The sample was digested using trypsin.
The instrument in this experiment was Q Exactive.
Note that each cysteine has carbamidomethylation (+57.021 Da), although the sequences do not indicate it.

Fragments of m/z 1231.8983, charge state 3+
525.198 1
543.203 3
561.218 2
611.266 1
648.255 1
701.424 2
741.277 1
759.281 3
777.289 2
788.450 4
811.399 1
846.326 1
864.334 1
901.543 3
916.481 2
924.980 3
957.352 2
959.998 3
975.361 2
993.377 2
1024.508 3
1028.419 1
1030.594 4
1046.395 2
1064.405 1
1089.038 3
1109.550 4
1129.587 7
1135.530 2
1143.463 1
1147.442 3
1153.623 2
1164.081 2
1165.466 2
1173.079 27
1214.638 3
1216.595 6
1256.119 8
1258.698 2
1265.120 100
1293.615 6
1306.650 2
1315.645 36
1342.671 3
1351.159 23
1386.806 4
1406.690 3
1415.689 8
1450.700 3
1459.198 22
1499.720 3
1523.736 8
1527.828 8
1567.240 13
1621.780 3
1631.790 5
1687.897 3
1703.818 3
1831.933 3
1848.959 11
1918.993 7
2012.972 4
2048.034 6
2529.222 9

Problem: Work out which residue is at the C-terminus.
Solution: Lysine, K.

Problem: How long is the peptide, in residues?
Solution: Number of residues: 37.

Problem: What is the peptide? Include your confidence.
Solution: DTAGSESESEATPSPAEESGSGEDKEVEISAIGAEIK - 0.99

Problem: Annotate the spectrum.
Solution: 1265.12 is y(25)++; 1315.65 is y(26)++; 1173.08 is y(23)++; 1351.16 is y(27)++; 1459.20 is y(29)++; 1567.24 is y(31)++; 2529.22 is y(25)+; 1415.69 is y(28)++; 1256.12 is y(25)-H2O++; 1523.74 is y(30)++; 1918.99 is y(19)+; 2048.03 is y(20)+; 1216.60 is y(24)++; 1631.79 is y(32)++; 788.45 is y(8)+; 1030.59 is y(10)+; 1386.81 is y(13)+; 1831.93 is y(18)+; 1089.04 is y(21)++; 1406.69 is y(28)-H2O++; 901.54 is y(9)+; 1147.44 is b(12)-H2O+; 960.00 is y(19)++; 543.20 is b(6)-H2O+; 1450.70 is y(29)-NH3++; 1024.51 is y(20)++; 1703.82 is y(34)++; 1342.67 is y(27)-NH3++; 759.28 is b(8)-H2O+; 1687.90 is y(16)+; 1258.70 is y(12)+; 777.29 is b(8)+; 1165.47 is b(12)+; 975.36 is b(10)-H2O+; 1046.40 is b(11)-H2O+; 561.22 is b(6)+; 1306.65 is y(26)-H2O++; 916.48 is y(18)++; 993.38 is b(10)+; 701.42 is y(7)+; 1164.08 is y(23)-H2O++; 1064.41 is b(11)+; 864.33 is b(9)+; 846.33 is b(9)-H2O+; 648.26 is b(7)+

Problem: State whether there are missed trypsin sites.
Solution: 1, C-terminal to K25.

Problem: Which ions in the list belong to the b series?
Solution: b6, b7, b8, b9, b10, b11 and b12.

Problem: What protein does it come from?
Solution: Preprotein translocase subunit SECE1 (SECE1, O23342), residues 61 to 97.